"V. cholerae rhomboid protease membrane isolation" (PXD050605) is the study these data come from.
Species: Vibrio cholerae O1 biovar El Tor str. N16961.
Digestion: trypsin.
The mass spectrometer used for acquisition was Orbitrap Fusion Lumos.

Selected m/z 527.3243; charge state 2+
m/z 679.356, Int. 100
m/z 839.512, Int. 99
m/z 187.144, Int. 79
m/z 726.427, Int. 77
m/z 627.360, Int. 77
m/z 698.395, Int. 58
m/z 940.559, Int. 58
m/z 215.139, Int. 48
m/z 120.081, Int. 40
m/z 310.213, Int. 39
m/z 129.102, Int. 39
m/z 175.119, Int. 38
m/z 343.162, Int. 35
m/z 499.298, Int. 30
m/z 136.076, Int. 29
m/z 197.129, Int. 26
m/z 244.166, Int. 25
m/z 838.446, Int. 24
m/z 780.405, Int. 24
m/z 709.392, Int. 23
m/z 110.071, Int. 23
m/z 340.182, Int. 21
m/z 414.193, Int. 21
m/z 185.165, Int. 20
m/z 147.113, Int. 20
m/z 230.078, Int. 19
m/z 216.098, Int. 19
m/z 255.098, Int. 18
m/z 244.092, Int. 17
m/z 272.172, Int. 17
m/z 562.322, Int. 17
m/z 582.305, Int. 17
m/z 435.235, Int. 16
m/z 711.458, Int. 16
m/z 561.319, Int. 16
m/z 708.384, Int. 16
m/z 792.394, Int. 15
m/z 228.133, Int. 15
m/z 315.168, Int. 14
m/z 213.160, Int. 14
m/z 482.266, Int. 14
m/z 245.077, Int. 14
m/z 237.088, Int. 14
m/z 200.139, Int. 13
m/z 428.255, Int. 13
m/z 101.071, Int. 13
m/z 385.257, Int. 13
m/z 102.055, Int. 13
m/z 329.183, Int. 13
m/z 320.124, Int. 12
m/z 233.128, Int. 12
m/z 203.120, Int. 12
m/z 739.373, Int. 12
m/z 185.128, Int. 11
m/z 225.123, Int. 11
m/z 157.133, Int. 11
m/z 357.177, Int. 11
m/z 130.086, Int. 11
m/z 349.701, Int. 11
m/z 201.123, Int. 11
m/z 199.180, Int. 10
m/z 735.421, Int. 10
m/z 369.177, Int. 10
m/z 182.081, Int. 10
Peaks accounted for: imm(Q) 101.07; y1 175.12; a2 187.14; b2-H2O 197.13; b2 215.14; b3-H2O 310.21; y3 385.26; y4 499.30; y5 627.36; y6 726.43; y7 839.51; y8 940.56
Candidates, best first:
#1 ITLVQNPIR (confident)
Modifications: none
Monoisotopic mass: 1052.6342 Da
Error: -0.2 ppm
Cleavages seen: 7 of 8
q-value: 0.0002
Source protein: Lipoprotein (VC_0132, Q9KVL0)
Residues: 437-445
Neutral mass: 1052.634 Da
Order taken from the database: P7-I8